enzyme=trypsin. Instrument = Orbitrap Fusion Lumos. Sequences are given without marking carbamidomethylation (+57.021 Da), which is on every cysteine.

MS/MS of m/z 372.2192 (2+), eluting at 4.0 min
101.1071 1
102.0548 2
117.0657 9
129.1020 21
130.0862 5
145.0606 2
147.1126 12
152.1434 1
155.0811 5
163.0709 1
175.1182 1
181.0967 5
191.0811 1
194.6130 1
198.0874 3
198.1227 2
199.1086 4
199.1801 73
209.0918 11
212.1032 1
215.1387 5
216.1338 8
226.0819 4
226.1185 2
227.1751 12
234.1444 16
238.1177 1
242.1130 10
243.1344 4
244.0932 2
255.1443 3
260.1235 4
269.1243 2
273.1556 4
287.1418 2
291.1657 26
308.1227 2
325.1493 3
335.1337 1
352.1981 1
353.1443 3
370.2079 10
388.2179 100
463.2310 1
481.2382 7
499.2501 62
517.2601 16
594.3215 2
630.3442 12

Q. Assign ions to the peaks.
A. 101.11 K immonium, 102.05 E immonium, 117.07 internal GS-CO, 129.10 y1-H2O, 130.09 y1-NH3, 145.06 internal GS, 147.11 y1, 155.08 internal PG, 194.61 y4^2, 199.18 a2, 215.14 internal IE-CO, 216.13 y2-H2O, 227.18 b2, 234.14 y2, 242.11 internal PGS, 243.13 internal IE, 273.16 y3-H2O, 291.17 y3, 370.21 y4-H2O, 388.22 y4, 499.25 y5-H2O, 517.26 y5, 630.34 y6

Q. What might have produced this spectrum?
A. LIEPGSK
Conf.: 0.99

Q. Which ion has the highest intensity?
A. m/z 388.2179 corresponds to y4, i.e. the last 4 residues (PGSK), charge 1+.

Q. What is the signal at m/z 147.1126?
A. You are looking at y1 at m/z 147.1126, which corresponds to the last residue (K), charge 1+.